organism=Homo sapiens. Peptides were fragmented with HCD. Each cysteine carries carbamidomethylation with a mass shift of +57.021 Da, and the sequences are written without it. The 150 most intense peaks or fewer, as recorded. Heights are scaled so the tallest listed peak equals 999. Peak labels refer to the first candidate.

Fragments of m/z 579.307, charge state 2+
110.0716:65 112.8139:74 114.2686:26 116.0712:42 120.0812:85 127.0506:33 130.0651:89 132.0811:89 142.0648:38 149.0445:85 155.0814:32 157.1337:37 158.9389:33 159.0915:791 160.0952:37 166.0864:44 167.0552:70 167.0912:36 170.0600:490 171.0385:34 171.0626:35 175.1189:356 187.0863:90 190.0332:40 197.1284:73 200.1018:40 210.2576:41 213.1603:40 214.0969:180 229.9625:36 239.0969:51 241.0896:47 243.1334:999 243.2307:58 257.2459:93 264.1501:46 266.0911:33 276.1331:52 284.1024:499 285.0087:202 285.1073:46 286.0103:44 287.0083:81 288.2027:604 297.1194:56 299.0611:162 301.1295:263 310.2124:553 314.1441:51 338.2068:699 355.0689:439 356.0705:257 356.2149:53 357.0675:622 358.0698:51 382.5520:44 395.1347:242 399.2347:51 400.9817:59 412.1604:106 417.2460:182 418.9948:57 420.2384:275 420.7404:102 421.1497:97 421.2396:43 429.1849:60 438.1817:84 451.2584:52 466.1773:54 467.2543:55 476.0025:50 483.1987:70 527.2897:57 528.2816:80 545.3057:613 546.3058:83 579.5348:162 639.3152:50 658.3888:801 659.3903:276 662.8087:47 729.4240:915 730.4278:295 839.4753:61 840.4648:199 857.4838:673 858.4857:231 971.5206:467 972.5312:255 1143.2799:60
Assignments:
- 175.1189: y1 +R
- 288.2027: y2 +L
- 417.2460: y3 +E
- 545.3057: y4 +Q
- 658.3888: y5 +L
- 729.4240: y6 +A
- 857.4838: y7 +Q
- 971.5206: y8 +N
- 301.1295: b2 +WN
- 429.1849: b3 +Q
- 399.2347: y3-H2O
- 527.2897: y4-H2O
- 528.2816: y4-NH3
- 264.1501: y4-H2O^2+
- 356.2149: y6-H2O^2+
- 839.4753: y7-H2O
- 840.4648: y7-NH3
- 420.2384: y7-H2O^2+
- 284.1024: b2-NH3
- 412.1604: b3-NH3
- 483.1987: b4-NH3
- 200.1018: QA internal
- 243.1334: EL internal
- 314.1441: NQA internal
- 159.0915: immonium W
- 160.0952: immonium W 13C
- 285.1073: b2-NH3 13C
- 420.7404: y7-H2O^2+ 13C
- 421.2396: y7-H2O^2+ 13C2
- 546.3058: y4 13C
- 659.3903: y5 13C
- 730.4278: y6 13C
- 858.4857: y7 13C
- 972.5312: y8 13C
Proposed peptide: WNQALQELR [0.99]
Molecular formula: C51H80N16O15; Theoretical neutral mass: 1156.5989 Da; Precursor neutral mass: 1156.599 Da; Stretches of unproven order: none